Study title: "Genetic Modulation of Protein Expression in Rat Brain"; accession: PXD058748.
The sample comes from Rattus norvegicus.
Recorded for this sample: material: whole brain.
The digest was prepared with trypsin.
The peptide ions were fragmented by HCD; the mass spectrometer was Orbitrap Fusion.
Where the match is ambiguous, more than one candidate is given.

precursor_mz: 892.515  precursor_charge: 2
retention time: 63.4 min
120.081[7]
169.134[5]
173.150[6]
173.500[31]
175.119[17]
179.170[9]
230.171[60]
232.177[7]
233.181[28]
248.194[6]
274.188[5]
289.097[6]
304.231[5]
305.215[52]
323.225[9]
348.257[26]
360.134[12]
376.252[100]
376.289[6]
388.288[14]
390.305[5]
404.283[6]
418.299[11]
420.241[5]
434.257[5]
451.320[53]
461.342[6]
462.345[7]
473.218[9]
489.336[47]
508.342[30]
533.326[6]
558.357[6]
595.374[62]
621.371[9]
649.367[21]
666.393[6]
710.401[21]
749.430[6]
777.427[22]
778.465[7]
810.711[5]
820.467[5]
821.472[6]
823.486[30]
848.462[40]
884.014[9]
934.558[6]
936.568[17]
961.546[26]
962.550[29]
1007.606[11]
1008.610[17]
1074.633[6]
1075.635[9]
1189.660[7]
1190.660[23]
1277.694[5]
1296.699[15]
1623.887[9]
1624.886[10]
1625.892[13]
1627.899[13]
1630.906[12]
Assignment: [TMTpro]-AIC[Carbamidomethyl]QAILDSGK[TMTpro] [99%]
Modified residues: a TMTpro tag on the N-terminus, carbamidomethylation on C3 and a TMTpro tag on K11
Chemical formula: C65[13C]14H136N16[15N]4O23S
Matched intensity: 61%
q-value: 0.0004
Source protein: LanC-like protein 3 (Lancl3, D3ZG98)
Position in protein: 200-210
Protein's organism: Rattus norvegicus
Order not shown by the fragments: none
Peak identities: 289.097 is int. C[Carbamidomethyl]Q, 305.215 is whole tag, 348.257 is a1, 360.134 is int. C[Carbamidomethyl]QA, 376.252 is b1, 451.320 is y1, 461.342 is a2, 473.218 is int. IC[Carbamidomethyl]QA, 489.336 is b2, 508.342 is y2, 595.374 is y3, 621.371 is a3, 649.367 is b3, 710.401 is y4, 749.430 is a4, 777.427 is b4, 820.467 is a5, 823.486 is y5, 848.462 is b5, 936.568 is y6, 961.546 is b6, 962.550 is b6 13C, 1007.606 is y7, 1074.633 is b7, 1189.660 is b8, 1277.694 is y9-H2O